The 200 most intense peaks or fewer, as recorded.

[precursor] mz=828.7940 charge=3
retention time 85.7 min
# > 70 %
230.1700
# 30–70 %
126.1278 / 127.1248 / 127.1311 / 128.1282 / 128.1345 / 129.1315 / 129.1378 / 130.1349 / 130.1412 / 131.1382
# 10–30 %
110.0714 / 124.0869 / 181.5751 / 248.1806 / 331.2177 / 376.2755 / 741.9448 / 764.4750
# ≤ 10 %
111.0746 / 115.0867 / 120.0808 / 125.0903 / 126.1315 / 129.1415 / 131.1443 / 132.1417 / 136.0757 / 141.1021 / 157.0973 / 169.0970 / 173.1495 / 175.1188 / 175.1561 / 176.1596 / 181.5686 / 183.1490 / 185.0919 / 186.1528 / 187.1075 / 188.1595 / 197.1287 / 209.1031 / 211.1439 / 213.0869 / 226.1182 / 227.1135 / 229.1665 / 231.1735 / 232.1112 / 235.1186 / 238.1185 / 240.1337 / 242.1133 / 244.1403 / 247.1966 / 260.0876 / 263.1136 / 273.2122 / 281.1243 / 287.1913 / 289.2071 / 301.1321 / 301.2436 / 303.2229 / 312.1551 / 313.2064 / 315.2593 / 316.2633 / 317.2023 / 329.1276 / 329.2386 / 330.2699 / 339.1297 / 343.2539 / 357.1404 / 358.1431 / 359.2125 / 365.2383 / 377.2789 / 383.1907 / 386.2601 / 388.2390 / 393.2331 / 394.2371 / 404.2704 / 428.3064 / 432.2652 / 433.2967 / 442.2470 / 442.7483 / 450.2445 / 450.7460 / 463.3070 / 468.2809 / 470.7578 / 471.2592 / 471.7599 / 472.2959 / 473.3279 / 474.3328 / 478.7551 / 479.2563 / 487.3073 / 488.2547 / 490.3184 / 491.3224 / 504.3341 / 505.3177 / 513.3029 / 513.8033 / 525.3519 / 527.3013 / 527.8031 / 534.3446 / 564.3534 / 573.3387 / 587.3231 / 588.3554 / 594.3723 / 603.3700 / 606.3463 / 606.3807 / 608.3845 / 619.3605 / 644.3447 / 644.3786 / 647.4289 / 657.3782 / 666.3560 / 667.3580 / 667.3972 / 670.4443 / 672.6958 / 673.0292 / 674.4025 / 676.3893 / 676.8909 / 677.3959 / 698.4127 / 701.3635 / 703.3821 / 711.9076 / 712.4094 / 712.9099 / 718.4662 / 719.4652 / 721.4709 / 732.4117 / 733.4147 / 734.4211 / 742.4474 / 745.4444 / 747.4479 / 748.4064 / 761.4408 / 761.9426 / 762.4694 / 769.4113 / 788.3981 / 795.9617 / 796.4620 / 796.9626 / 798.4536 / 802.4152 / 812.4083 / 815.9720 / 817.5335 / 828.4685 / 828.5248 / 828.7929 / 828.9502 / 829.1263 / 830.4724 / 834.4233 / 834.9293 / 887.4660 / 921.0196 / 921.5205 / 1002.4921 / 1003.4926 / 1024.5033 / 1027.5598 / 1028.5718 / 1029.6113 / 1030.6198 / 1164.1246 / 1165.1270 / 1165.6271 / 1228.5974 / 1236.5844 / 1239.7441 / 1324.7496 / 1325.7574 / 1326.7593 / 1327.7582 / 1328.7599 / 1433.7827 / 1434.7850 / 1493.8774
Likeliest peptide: (+229.16)-TTPDGSVDSRPLPDVALTGK(+229.16)
Match confidence: 99%
Modified residues: a TMT 6/10/11-plex tag on the N-terminus and a TMT 6/10/11-plex tag on K20; Calculated monoisotopic mass: 2483.3637 Da; Precursor mass error: -1.4 ppm; Bond coverage: 15 of 19; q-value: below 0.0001; Neutral mass: 2483.360 Da; Residues whose order the peaks leave open: P3-D4, S9-R10, P11-L12, P13-D14
Ion assignments:
376.28 y1
433.30 y2
534.34 y3
647.43 y4
718.47 y5
817.53 y6
1029.61 y8
1239.74 y10
741.94 y12++
921.02 y16++
331.22 b1
432.27 b2
644.34 b4
701.36 b5
788.40 b6
887.47 b7
1002.49 b8
834.42 b14++
1228.60 b10-NH3
303.22 a1
404.27 a2
828.79 precursor+++
260.09 DGS internal
312.16 PDV internal
357.14 PDGS internal
383.19 PDVA internal
230.17 whole tag
126.13 reporter
126.13 reporter
127.12 reporter
127.13 reporter
128.13 reporter
128.13 reporter
129.13 reporter
129.14 reporter
129.14 reporter
130.13 reporter
130.14 reporter
131.14 reporter
131.14 reporter
132.14 reporter 13C
231.17 whole tag 13C
358.14 PDGS internal 13C
377.28 y1 13C
742.45 y12++ 13C
829.13 precursor+++ 13C
834.93 b14++ 13C
921.52 y16++ 13C
1003.49 b8 13C
1030.62 y8 13C

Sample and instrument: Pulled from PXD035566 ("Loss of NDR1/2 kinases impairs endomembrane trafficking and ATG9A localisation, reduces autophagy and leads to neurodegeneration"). This sample is of Mus musculus origin. Sample conditions: strain: C57BL/6J background; material: hippocampus; time: postnatal day 20; extract: total proteome (phospho-enrichment flow-through), high-pH reversed-phase fraction; tmt mix: 5 control and 5 Ndr1/2 double knockout hippocampi; fraction: high-pH fraction 4. The protease here was trypsin. Fragment spectra were generated by HCD and measured on Orbitrap Eclipse.